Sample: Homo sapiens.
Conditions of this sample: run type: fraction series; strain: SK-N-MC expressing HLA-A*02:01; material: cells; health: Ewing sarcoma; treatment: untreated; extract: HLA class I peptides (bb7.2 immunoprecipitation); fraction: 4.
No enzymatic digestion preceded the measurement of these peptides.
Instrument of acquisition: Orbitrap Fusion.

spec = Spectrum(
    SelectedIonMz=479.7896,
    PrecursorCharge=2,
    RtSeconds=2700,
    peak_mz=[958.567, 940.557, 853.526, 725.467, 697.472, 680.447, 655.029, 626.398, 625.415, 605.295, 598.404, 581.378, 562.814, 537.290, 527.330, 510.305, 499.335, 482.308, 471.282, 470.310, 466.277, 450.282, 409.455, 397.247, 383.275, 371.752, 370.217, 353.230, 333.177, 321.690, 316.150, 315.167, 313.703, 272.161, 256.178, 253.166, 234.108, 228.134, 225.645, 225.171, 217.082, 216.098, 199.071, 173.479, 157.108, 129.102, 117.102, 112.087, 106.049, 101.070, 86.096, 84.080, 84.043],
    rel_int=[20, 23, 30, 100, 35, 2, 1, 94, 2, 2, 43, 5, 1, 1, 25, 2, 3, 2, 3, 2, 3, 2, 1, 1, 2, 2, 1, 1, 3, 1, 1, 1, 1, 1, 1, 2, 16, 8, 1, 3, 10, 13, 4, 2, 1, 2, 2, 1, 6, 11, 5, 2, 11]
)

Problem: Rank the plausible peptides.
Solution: RLISGVVQS (99%)

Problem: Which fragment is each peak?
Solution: 86.10 immonium L/I, 101.07 immonium Q, 106.05 y1, 112.09 immonium R-NH3, 216.10 y2-H2O, 217.08 y2-NH3, 228.13 internal VQ, 234.11 y2, 253.17 b2-NH3, 313.70 b6^2, 315.17 y3-H2O, 316.15 y3-NH3, 333.18 y3, 383.28 b3, 470.31 b4, 499.34 a5, 510.31 b5-NH3, 527.33 b5, 598.40 a6, 626.40 b6, 697.47 a7, 725.47 b7, 853.53 b8, 958.57 prec

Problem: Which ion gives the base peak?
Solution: m/z: 725.467 | Ion: b7 | Description: the first 7 residues (RLISGVV), charge 1+